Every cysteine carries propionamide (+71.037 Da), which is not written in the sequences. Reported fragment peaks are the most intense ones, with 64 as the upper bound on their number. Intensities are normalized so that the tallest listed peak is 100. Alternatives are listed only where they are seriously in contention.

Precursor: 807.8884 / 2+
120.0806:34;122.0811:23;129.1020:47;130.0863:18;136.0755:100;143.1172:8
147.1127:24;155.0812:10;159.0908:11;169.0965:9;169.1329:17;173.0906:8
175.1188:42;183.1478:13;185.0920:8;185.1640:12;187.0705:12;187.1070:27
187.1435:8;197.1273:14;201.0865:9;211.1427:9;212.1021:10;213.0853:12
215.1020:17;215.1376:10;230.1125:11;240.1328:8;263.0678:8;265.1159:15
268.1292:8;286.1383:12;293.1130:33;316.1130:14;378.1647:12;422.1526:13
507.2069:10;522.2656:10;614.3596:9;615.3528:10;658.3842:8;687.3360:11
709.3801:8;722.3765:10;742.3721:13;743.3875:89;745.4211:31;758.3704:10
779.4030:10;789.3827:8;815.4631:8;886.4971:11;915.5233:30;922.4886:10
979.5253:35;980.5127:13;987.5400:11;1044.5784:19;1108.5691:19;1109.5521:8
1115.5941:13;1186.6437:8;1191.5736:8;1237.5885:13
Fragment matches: 136.0755: imm. Y | 175.1188: y1 | 187.1070: a2 | 215.1020: b2 | 316.1130: internal EEG | 378.1647: b3 | 422.1526: internal YEE | 507.2069: b4 | 522.2656: y4 | 658.3842: y6-64 | 722.3765: y6 | 745.4211: y7-64 | 915.5233: y9-64 | 922.4886: y8 | 979.5253: y9 | 1108.5691: y10 | 1237.5885: y11
Top candidate: DVYEEGISTVM[Oxidation]TVR (99%)
Modified residues: oxidation on M11
Elemental formula: C68H111N17O26S
Precursor mass error: +1.0 ppm
Explained intensity: 37%
Cleavages seen: 8 of 13
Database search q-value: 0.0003
Protein: Suppressor of forked domain-containing protein (PANT1444_LOCUS17322, A0A7S0HW82)
Observed mass: 1613.762 Da
Stretches of unproven order: D1-V2, I7-S8, T9-V10, M11-V13

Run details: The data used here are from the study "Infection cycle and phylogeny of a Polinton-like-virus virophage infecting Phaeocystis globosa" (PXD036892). Sample details: method: Q Exactive HF. Digested with trypsin. Fragmentation technique: HCD.